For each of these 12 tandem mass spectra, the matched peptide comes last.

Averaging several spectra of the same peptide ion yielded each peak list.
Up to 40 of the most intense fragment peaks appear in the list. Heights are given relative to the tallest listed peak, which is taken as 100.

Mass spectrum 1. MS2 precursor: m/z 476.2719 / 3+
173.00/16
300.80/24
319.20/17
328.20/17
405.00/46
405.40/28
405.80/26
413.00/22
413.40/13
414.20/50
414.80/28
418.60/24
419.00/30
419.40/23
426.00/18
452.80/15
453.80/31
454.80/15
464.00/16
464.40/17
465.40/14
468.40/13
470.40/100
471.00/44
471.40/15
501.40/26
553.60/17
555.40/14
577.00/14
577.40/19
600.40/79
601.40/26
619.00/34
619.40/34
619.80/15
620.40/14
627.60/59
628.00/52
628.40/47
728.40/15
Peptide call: TAPGVSNTVVNIVR 0.90
Mods: none | Calculated monoisotopic mass: 1425.7940 Da | Bonds covered: 5 of 13
Peak annotations: y5 600.40, y5^2+ 300.80, y12^2+ 628.00, b2 173.00, b8 728.40, b9^2+ 414.20, b10^2+ 464.00, b12^2+ 577.40, b9-H2O^2+ 405.40, y4 or y9^2+ 501.40, prec-H2O^3+ 470.40, y5 isotope 601.40

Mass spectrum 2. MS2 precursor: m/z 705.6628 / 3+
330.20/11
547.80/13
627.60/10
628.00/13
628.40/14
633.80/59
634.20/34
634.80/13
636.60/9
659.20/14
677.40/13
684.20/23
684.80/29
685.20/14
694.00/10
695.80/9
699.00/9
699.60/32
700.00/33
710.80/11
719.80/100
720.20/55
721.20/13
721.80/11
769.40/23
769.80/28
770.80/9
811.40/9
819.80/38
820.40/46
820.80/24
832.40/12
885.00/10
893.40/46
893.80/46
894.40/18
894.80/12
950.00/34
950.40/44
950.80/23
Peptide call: SELFTVATGDGGDNHQNQPK 0.90
Mods: none | Calculated monoisotopic mass: 2113.9665 Da | Bonds covered: 8 of 19
Peak annotations: y10^2+ 547.80, y12^2+ 634.20, y13^2+ 684.80, y14^2+ 719.80, y15^2+ 769.80, y16^2+ 819.80, y17^2+ 893.40, y18^2+ 950.40, b3 330.20, b6 677.40, prec-H2O^3+ 700.00

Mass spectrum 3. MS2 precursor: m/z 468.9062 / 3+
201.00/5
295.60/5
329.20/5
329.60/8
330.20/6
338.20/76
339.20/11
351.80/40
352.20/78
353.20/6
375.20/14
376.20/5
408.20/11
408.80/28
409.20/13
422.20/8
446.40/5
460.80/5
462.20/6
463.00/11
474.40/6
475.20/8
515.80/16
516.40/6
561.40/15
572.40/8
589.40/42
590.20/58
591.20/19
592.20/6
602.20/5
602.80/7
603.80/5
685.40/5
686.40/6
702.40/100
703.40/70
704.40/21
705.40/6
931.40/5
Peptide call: SIC[Carbamidomethyl]NDILDVLDK 0.99
Mods: carbamidomethylation on C3 | Calculated monoisotopic mass: 1403.6966 Da | Bonds covered: 7 of 11
Peak annotations: y3 375.20, y4 474.40, y5 589.40, y6 702.40, y6^2+ 351.80, y7^2+ 408.20, y10^2+ 602.80, b2 201.00, b4 475.20, b5 590.20, b8 931.40, b9^2+ 515.80, prec-H2O^3+ 463.00, y3 isotope 376.20, b5 isotope 591.20

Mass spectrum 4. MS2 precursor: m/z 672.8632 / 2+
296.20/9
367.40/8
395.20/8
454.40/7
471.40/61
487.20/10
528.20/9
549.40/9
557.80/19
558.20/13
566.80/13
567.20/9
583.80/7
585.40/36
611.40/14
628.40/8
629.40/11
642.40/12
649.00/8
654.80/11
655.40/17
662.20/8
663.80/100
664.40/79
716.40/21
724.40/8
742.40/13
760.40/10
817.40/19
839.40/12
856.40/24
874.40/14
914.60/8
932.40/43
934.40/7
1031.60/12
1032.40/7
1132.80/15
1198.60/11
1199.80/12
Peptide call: VLTVDTMNPNIK 0.99
Mods: none | Calculated monoisotopic mass: 1343.7119 Da | Bonds covered: 8 of 11
Peak annotations: y4 471.40, y5 585.40, y6 716.40, y7 817.40, y8 932.40, y9 1031.60, y10^2+ 566.80, b5 528.20, b6 629.40, b7 760.40, b8 874.40, b11 1198.60, y4-NH3 454.40, y10-H2O^2+ 557.80, b3-H2O 296.20, b4-H2O 395.20, b6-H2O 611.40, b7-H2O 742.40, b8-H2O 856.40, prec-H2O^2+ 663.80, y9 isotope 1032.40

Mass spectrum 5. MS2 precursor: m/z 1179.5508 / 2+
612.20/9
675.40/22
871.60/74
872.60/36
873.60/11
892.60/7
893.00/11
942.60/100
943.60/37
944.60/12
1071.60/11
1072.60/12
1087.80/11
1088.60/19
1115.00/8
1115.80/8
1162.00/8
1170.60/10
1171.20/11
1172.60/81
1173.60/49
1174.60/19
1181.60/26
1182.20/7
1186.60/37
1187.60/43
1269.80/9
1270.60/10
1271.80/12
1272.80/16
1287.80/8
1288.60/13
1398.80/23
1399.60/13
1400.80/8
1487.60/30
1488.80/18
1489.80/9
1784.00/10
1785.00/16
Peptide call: [Acetyl]-SQTSEPSADAAVTEAPVSQSEPK 0.90
Mods: acetylation on the N-terminus | Calculated monoisotopic mass: 2357.0870 Da | Bonds covered: 8 of 22
Peak annotations: y6 675.40, y8 871.60, y9 942.60, y10 1071.60, y11 1172.60, y12 1271.80, y18 1784.00, y18^2+ 892.60, y22^2+ 1115.00, b12 1186.60, b15 1487.60, b13-NH3 1270.60, prec-H2O^2+ 1170.60, y8 isotope 872.60, y9 isotope 943.60, y11 isotope 1173.60

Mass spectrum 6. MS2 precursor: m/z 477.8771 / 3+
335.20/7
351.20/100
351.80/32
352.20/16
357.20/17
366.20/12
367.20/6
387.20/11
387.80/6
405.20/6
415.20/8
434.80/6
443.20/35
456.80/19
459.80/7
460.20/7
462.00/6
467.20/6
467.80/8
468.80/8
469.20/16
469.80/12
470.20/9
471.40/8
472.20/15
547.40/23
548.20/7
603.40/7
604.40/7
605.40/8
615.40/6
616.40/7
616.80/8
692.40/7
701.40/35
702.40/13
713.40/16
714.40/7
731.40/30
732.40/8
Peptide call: VTADSEQPGPDC[Carbamidomethyl]R 0.99
Mods: carbamidomethylation on C12 | Calculated monoisotopic mass: 1430.6096 Da | Bonds covered: 6 of 12
Peak annotations: y2 335.20, y4 547.40, y6 701.40, y6^2+ 351.20, y11^2+ 616.40, b4 387.20, b6 603.40, b7 731.40, b7^2+ 366.20, b9^2+ 443.20, b7-H2O 713.40, b7-H2O^2+ 357.20, prec-H2O^3+ 472.20, y6 isotope 702.40, b7 isotope 732.40

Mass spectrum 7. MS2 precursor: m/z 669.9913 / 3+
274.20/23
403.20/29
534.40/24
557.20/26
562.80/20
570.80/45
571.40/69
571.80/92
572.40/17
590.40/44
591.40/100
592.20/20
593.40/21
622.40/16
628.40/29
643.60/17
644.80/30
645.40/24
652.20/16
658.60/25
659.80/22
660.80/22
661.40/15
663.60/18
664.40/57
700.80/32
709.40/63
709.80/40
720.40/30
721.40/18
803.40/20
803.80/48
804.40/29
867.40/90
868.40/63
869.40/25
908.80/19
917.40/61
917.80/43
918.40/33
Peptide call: SHNLAVEYNIFEGMEVR 0.99
Mods: none | Calculated monoisotopic mass: 2006.9520 Da | Bonds covered: 8 of 16
Peak annotations: y2 274.20, y3 403.20, y4 534.40, y5 591.40, y6 720.40, y7 867.40, b6 622.40, b10^2+ 571.40, b11^2+ 644.80, b12^2+ 709.40, b14^2+ 803.80, b16^2+ 917.40, prec-H2O^3+ 664.40, y6 isotope 721.40, y7 isotope 868.40

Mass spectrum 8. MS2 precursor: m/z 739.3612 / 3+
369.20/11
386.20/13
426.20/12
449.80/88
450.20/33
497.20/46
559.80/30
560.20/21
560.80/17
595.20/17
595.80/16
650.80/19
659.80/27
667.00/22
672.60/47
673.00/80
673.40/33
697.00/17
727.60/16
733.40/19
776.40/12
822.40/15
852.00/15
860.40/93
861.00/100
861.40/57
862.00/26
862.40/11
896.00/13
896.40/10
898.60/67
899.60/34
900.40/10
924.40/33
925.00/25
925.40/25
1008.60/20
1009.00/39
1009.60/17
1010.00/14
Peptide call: [Acetyl]-SAPAGAPAPEGGNQAPPNLTSNR 0.90
Mods: acetylation on the N-terminus | Calculated monoisotopic mass: 2215.0618 Da | Bonds covered: 7 of 22
Peak annotations: y8 898.60, y8^2+ 449.80, y15^2+ 776.40, y17^2+ 860.40, y18^2+ 896.00, y19^2+ 924.40, y21^2+ 1008.60, b4 369.20, b5 426.20, b6 497.20, b13^2+ 560.20, b15^2+ 659.80, b15-H2O^2+ 650.80, prec-H2O^3+ 733.40, y8 isotope 899.60

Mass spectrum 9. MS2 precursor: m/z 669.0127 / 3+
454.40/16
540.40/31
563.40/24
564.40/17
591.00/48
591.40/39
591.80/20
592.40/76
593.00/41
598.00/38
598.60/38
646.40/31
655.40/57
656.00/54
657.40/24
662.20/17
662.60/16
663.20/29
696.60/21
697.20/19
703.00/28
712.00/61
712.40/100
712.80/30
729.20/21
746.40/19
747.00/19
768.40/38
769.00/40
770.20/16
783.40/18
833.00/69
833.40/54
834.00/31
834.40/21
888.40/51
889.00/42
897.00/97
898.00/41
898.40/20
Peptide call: VLQEILETGDSEKPSGFR 0.99
Mods: none | Calculated monoisotopic mass: 2004.0164 Da | Bonds covered: 9 of 17
Peak annotations: y5 563.40, y8^2+ 454.40, y10^2+ 540.40, y11^2+ 591.00, y12^2+ 655.40, y13^2+ 712.00, y14^2+ 768.40, y15^2+ 833.00, y16^2+ 897.00, y16^3+ 598.60, b6 696.60, y13-H2O^2+ 703.00, prec-H2O^3+ 663.20

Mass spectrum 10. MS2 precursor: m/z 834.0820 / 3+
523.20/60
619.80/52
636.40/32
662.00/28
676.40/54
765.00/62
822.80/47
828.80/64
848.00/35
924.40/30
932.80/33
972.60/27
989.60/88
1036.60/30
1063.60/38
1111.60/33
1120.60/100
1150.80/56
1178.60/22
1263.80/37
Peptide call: SNIDKLEGDHQLSQEGLIFDNK 0.90
Mods: none | Calculated monoisotopic mass: 2499.2241 Da | Bonds covered: 9 of 21
Peak annotations: y4 523.20, y5 636.40, y9 1063.60, y10 1150.80, y11 1263.80, y13^2+ 765.00, y14^2+ 822.80, b9 972.60, b15^2+ 848.00, b17^2+ 932.80, b18^2+ 989.60, b20^2+ 1120.60, b17-H2O^2+ or b17-NH3^2+ 924.40

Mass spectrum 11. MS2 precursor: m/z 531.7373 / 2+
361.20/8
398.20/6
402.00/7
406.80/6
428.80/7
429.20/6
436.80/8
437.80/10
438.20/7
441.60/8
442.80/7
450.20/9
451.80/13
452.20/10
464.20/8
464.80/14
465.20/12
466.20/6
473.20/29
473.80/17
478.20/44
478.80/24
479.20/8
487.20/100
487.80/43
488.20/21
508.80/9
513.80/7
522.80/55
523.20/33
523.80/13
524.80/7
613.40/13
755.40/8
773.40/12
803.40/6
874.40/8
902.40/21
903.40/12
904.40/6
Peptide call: VAHTGFC[Carbamidomethyl]EAA 0.99
Mods: carbamidomethylation on C7 | Calculated monoisotopic mass: 1061.4600 Da | Bonds covered: 5 of 9
Peak annotations: y4 450.20, y7 755.40, b6 613.40, b7 773.40, b8 902.40, b8^2+ 451.80, b9^2+ 487.20, prec-H2O^2+ 522.80, b8 isotope 903.40

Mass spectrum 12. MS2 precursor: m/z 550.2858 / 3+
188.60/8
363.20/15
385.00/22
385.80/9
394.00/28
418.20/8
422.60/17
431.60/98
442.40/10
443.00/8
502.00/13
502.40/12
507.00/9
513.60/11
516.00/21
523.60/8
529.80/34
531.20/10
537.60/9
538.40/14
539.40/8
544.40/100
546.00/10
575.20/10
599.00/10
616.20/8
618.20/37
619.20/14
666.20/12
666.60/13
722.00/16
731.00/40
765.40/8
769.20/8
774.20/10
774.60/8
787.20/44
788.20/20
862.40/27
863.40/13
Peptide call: TSEKEPDPFSLTIGK 0.99
Mods: none | Calculated monoisotopic mass: 1647.8356 Da | Bonds covered: 9 of 14
Peak annotations: y4 418.20, y5 531.20, y6 618.20, y8 862.40, y8^2+ 431.60, y10^2+ 537.60, y12^2+ 666.20, y13^2+ 731.00, y14^2+ 774.20, b5 575.20, b7 787.20, b7^2+ 394.00, b8^2+ 443.00, b9^2+ 516.00, b11^2+ 616.20, b7-H2O 769.20, b7-H2O^2+ 385.00, y7 or y14-H2O^2+ 765.40, prec-H2O^3+ 544.40, y6 isotope 619.20, b7 isotope 788.20, y8 isotope 863.40

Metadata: The sample was taken from Danio rerio. The experiment used CID for fragmentation. Fragment m/z values are accurate only to about 0.5.